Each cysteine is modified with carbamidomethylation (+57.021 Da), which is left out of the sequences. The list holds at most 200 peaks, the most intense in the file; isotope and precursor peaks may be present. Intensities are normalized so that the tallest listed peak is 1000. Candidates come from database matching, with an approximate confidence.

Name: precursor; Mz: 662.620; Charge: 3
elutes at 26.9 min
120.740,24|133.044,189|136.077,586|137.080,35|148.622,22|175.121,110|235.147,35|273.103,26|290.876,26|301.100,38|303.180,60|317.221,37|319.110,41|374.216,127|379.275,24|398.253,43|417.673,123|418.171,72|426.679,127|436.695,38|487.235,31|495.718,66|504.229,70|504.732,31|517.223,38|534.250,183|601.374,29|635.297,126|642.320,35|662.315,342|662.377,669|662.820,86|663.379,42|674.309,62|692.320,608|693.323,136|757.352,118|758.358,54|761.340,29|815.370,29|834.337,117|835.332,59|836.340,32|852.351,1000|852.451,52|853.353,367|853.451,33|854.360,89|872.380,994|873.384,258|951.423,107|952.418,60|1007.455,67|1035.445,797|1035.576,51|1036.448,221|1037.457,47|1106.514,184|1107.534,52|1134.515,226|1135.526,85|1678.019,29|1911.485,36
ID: GALREDDDYVCGTCAQR
Certainty: 99%
Runners-up: none
Mods: only the fixed ones
Molecular formula: C78H124N26O31S2
Calculated monoisotopic mass: 1984.8367 Da
Matched intensity: 79%
Bonds covered: 12 of 16
Measured neutral mass: 1984.838 Da
Peak labels: 175.121 -> y1; 303.180 -> y2; 374.216 -> y3; 534.250 -> y4; 635.297 -> y5; 692.320 -> y6; 852.351 -> y7; 426.679 -> y7(2+); 951.423 -> y8; 398.253 -> b4; 642.320 -> b6; 757.352 -> b7; 872.380 -> b8; 436.695 -> b8(2+); 1035.445 -> b9; 1134.515 -> b10; 517.223 -> y4-NH3; 674.309 -> y6-H2O; 834.337 -> y7-H2O; 417.673 -> y7-H2O(2+); 1007.455 -> a9; 1106.514 -> a10; 301.100 -> CGT-H2O internal; 319.110 -> CGT internal; 133.044 -> imm. C(cam); 136.077 -> imm. Y; 137.080 -> imm. Y isotope; 418.171 -> y7-H2O(2+) isotope; 693.323 -> y6 isotope; 758.358 -> b7 isotope; 853.353 -> y7 isotope; 854.360 -> y7 2nd isotope; 873.384 -> b8 isotope; 952.418 -> y8 isotope; 1036.448 -> b9 isotope; 1037.457 -> b9 2nd isotope; 1135.526 -> b10 isotope

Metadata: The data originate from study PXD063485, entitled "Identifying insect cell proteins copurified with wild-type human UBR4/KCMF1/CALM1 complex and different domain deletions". Organism of origin: Trichoplusia ni. Experimental condition: strain: High Five cells; material: purified recombinant human UBR4/KCMF1/CALM1 complex with copurified insect proteins; extract: HisTrap affinity and size-exclusion purification. Proteolysis: trypsin. The mass spectrometer used was Orbitrap Exploris 480, with HCD as the fragmentation method.